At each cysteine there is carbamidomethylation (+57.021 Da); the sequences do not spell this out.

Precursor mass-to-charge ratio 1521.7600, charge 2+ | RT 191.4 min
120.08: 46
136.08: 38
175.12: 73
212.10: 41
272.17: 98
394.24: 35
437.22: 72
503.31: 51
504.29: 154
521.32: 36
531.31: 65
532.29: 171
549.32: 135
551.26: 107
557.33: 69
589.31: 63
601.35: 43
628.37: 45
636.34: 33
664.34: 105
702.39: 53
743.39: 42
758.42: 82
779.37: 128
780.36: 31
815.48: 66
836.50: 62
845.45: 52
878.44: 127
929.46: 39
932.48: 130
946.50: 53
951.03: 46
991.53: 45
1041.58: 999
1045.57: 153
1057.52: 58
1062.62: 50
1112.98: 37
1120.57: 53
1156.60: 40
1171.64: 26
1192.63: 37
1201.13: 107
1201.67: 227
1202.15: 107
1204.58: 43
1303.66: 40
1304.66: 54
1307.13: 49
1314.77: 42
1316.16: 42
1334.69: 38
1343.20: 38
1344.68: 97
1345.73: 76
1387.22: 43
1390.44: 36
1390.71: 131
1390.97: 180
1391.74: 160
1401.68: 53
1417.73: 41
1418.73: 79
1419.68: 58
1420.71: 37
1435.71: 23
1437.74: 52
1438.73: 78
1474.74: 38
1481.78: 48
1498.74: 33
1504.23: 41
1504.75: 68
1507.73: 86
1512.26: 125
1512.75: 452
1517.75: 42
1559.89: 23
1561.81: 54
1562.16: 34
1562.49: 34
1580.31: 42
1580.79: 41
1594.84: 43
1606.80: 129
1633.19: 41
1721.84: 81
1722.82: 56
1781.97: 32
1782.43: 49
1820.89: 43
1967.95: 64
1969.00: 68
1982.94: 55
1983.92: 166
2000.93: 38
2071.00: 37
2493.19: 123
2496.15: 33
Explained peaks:
175.12: y1 +R
272.17: y2 +P
589.31: y5 +SMV
702.39: y6 +L
815.48: y7 +L
1041.58: y9 +PE
1156.60: y10 +D
1344.68: y12 +GM
1507.73: y13 +Y
1606.80: y14 +V
1721.84: y15 +D
1820.89: y16 +V
1967.95: y17 +F
2493.19: y21
549.32: b5
946.50: b8 +PNW
1435.71: b12
2000.93: b17
1307.13: y22-NH3 2+
394.24: b4-H2O
531.31: b5-H2O
532.29: b5-NH3
628.37: b6-H2O
743.39: b7-NH3
929.46: b8-NH3
1057.52: b9-NH3
1204.58: b10-NH3
1303.66: b11-NH3
1517.75: b13-NH3
1982.94: b17-H2O
1983.92: b17-NH3
1512.26: precursor-H2O 2+
1512.75: precursor-NH3 2+
212.10: int PN
120.08: imm(F)
136.08: imm(Y)
1304.66: b11-NH3 isotope
Proposed sequence: QLGLHPNWQFVDVYGMDPELLSMVPR isolated at M+1
Probability: 90%
Calculated mass: 3040.4939 Da; Explained intensity: 48%; Bond coverage: 15 of 25; Species: Homo sapiens

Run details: This one is from Homo sapiens. Sample conditions: run type: fraction series; strain: HEK293; material: cells; dose: 250 µg peptide; fraction: 03. For digestion, trypsin was used. The method of fragmentation was HCD.